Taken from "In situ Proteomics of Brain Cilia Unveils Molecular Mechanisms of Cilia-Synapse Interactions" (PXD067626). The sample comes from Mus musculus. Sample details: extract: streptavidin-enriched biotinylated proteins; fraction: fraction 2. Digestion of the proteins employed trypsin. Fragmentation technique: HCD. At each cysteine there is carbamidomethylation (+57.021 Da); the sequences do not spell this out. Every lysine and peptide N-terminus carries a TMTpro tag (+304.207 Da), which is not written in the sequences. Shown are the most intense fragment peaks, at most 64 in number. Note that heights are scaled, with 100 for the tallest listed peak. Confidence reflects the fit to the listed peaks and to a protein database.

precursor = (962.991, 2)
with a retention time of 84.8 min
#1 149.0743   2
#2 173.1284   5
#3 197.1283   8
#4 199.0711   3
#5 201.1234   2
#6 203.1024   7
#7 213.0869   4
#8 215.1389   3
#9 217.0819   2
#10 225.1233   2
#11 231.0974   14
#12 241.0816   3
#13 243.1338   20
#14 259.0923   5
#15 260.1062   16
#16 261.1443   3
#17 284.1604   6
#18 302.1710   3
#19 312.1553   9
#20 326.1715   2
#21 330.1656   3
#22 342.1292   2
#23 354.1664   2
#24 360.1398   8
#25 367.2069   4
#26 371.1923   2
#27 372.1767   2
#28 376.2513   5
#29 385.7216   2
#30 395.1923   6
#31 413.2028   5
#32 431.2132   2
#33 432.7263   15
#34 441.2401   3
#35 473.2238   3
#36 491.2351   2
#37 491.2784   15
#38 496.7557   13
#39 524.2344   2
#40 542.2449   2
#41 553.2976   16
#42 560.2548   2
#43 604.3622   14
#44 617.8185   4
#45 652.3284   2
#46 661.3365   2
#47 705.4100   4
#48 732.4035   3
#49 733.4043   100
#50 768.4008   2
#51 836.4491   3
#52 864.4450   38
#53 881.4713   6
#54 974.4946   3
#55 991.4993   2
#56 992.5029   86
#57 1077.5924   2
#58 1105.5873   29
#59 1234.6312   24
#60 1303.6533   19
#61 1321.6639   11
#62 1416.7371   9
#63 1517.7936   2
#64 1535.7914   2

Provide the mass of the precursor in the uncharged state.
Applying (m/z − 1.00728) × 2 yields 1923.967 Da.

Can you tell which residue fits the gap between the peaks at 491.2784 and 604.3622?
gap=113.0838; residue=leucine or isoleucine (L/I); residue mass=113.0841

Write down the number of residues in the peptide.
14 amino acid residues.

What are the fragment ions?
261.1443: y2 | 491.2351: y4 | 376.2513: b1 | 491.2784: b2 | 604.3622: b3 | 733.4043: b4 | 864.4450: b5 | 992.5029: b6 | 1105.5873: b7 | 1234.6312: b8 | 1321.6639: b9 | 1535.7914: b11 | 243.1338: y2-H2O | 372.1767: y3-H2O | 473.2238: y4-H2O | 974.4946: b6-H2O | 1303.6533: b9-H2O | 1416.7371: b10-H2O | 1517.7936: b11-H2O | 705.4100: a4 | 836.4491: a5 | 1077.5924: a7 | 173.1284: internal-SL-CO | 197.1283: internal-LT-H2O | 199.0711: internal-ES-H2O | 201.1234: internal-SL | 203.1024: internal-TE-CO | 213.0869: internal-TE-H2O | 215.1389: internal-LT | 217.0819: internal-ES | 231.0974: internal-TE | 241.0816: internal-EE-H2O | 259.0923: internal-EE | 260.1062: internal-MQ | 284.1604: internal-SLT-H2O | 302.1710: internal-SLT | 312.1553: internal-IES-H2O | 330.1656: internal-IES | 342.1292: internal-TEE-H2O | 360.1398: internal-TEE | 371.1923: internal-QIE | 431.2132: internal-ESLT

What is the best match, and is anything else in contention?
* ADLEMQIESLTEEL [secure, 99%]